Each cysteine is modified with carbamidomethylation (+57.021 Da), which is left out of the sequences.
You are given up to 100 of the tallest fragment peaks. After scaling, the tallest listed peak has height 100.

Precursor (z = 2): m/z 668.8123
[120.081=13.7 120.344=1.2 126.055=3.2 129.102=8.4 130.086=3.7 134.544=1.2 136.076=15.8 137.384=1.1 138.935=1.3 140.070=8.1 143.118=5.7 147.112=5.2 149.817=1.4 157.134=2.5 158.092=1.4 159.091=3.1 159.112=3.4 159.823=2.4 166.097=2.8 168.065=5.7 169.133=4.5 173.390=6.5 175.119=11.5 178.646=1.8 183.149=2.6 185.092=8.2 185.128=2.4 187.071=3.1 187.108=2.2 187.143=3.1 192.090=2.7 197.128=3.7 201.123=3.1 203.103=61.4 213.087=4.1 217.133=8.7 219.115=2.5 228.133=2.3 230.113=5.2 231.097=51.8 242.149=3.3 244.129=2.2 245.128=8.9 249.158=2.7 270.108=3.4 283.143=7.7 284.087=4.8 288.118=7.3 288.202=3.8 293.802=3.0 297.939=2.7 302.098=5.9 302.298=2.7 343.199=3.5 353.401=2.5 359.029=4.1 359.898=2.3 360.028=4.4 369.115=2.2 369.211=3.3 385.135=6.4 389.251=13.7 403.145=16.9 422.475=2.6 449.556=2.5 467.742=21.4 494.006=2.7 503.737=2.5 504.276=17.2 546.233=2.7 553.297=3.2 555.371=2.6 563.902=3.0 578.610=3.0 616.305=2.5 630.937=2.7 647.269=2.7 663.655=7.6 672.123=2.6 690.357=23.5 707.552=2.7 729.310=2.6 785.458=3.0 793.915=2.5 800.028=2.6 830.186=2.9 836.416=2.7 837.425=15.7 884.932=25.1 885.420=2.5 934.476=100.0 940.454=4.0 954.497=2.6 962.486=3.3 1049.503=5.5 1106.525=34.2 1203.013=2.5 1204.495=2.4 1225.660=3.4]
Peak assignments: 934.476 y(7), 203.103 a(2), 231.097 b(2), 1106.525 y(9), 690.357 y(5), 467.742 y(7)++, 504.276 y(4), 403.145 b(4), 837.425 y(6), 389.251 y(3), 120.081 Imm-F, 175.119 y(1), 245.128 int(PF), 217.133 int(PF-CO), 288.118 b(3), 385.135 b(4)-H2O, 302.098 int(EGD), 1049.503 y(8), 284.087 int(EGD-H2O), 213.087 b(2)-H2O, 288.202 y(2), 270.108 b(3)-H2O, 159.091 Imm-W, 187.071 int(EG), 546.233 int(DPFW), 647.269 b(6), 158.092 y(1)-NH3
Proposed peptides:
#1 TEGDPFWDTIR	confident
Modified residues: none | Chemical formula: C60H85N15O20 | Monoisotopic mass: 1335.6095 Da | Share of listed intensity explained: 62%

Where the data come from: Experimental condition: organism: human gut microbiota; material: fecal microbes (stool). Digest: trypsin. Tandem mass spectra were obtained on Orbitrap Fusion by means of HCD fragmentation.